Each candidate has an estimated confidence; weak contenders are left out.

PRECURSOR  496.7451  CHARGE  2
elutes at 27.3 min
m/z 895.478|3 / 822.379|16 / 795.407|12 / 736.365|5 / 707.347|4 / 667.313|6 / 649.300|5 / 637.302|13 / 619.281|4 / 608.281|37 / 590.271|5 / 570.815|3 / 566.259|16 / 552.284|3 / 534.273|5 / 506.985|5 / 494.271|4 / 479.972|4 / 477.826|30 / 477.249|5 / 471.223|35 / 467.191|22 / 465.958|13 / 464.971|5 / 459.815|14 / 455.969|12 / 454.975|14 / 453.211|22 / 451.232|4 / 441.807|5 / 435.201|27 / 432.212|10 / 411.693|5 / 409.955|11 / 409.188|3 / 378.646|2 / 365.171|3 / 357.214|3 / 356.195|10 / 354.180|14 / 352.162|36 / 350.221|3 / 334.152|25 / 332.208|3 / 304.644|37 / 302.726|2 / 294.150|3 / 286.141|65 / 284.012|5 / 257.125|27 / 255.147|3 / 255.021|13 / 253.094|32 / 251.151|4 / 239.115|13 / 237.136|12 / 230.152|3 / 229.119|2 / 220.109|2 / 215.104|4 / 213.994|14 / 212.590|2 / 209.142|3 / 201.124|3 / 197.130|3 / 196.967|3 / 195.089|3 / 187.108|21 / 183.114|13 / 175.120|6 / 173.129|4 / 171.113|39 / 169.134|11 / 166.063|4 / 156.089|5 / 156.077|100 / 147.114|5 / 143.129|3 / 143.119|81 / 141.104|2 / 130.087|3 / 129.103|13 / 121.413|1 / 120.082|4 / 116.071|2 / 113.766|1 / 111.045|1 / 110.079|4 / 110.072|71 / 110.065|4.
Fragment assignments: imm H (110.07), a2+ (143.12), y1+ (156.08), b2+ (171.11), int(VT-CO) (173.13), int(VT-H2O) (183.11), int(DV-CO) (187.11), int(VT) (201.12), int(VH-CO) (209.14), int(DV) (215.10), int(LD) (229.12), int(VH) (237.14), y2-H2O+ (239.12), int(HD) (253.09), y2+ (257.13), b3+ (286.14), y5++ (304.64), int(DVH) (352.16), y6++ (354.18), y3+ (356.20), y7++ (411.69), int(VHDV) (451.23), y4-H2O+ (453.21), int(DVHD) (467.19), y4+ (471.22), y5-H2O+ (590.27), y5+ (608.28), b6-H2O+ (619.28), b6+ (637.30), y6+ (707.35), b7+ (736.37), y7+ (822.38)
Possible identities:
- GLDVHDVTH - 99%
Elemental formula: C42H65N13O15; Calculated mass: 991.4723 Da; Precursor error: +3.4 ppm; Cleavages seen: 7 of 8; Stretches of unproven order: G1-L2

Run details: The sample derives from Homo sapiens. The fragments were produced by HCD.